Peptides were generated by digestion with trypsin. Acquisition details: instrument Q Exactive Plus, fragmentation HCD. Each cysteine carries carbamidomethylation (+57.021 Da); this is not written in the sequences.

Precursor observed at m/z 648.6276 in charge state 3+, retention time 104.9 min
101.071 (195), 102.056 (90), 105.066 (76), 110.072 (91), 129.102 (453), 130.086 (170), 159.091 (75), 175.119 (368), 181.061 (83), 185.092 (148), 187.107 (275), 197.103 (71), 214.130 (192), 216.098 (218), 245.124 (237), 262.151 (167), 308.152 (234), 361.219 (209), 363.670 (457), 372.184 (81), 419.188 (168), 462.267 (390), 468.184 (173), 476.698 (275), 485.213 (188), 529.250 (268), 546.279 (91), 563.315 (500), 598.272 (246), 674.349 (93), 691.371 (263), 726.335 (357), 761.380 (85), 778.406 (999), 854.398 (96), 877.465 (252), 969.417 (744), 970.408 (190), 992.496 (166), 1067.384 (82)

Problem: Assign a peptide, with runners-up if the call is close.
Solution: GRWES[Phospho]QQDVSQTTVSR, probability 0.99

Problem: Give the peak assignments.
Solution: {"101.071": "imm Q", "102.056": "imm E", "159.091": "imm W", "175.119": "y1", "187.107": "int VS", "197.103": "b2-NH3", "214.130": "b2", "216.098": "int SQ", "245.124": "y2-NH3", "262.151": "y2", "361.219": "y3", "363.670": "b6-H3PO4++", "462.267": "y4", "485.213": "b8-H3PO4++", "529.250": "b4", "563.315": "y5", "598.272": "b5-H3PO4", "674.349": "y6-NH3", "691.371": "y6", "726.335": "b6-H3PO4", "761.380": "y7-NH3", "778.406": "y7", "854.398": "b7-H3PO4", "877.465": "y8", "969.417": "b8-H3PO4", "992.496": "y9", "1067.384": "b8"}

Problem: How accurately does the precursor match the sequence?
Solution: Theoretical m/z = 648.6251, thus error = +3.9 ppm.